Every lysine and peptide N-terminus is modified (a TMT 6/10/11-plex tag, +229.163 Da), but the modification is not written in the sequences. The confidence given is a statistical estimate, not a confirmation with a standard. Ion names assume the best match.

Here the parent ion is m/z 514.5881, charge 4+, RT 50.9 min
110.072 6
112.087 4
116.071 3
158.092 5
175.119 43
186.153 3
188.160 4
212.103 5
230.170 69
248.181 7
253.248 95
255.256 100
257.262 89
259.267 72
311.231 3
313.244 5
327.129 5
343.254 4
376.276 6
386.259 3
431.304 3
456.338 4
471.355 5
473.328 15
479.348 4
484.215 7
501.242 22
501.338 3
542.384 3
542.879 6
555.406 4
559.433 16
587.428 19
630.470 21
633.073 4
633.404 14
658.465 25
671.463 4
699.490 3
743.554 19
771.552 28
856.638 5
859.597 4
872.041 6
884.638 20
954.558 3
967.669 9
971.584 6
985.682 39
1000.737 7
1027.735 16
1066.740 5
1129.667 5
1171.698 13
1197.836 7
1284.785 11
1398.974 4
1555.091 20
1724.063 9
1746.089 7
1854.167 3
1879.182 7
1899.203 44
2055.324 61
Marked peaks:
mz,ion
175.119,y1 +R
501.242,y4 +PND
971.584,y6 +LK
1171.698,y8 +TV
1284.785,y9 +L
587.428,b1 +K
658.465,b2 +A
771.552,b3 +I
884.638,b4 +L
985.682,b5 +T
542.879,b6²⁺ +V
1197.836,b7 +L
1555.091,b8 +K
158.092,y1-NH3
484.215,y4-NH3
954.558,y6-NH3
967.669,b5-H2O
1066.740,b6-H2O
559.433,a1
630.470,a2
743.554,a3
856.638,a4
2055.324,precursor
327.129,internal-PND
671.463,internal-TVLK
112.087,imm(R-NH3)
230.170,cleaved tag
Best match: KAILTVLKPNDR
Probability: 99%
Other possibilities: nothing close
Calculated mass: 2054.3184 Da
Mass error: +2.4 ppm
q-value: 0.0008

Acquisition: Species of origin: Lathyrus oleraceus subsp. oleraceus. Yellow pea seeds were treated with radio frequency processing and the protein isolate was analysed by TMT-labelled global proteomics. Runs are fractions of two TMT plexes; the mixed conditions are labelled within each run. Sample details: material: seed protein isolate. Protease for the digest: trypsin. Analysis was carried out on Q Exactive.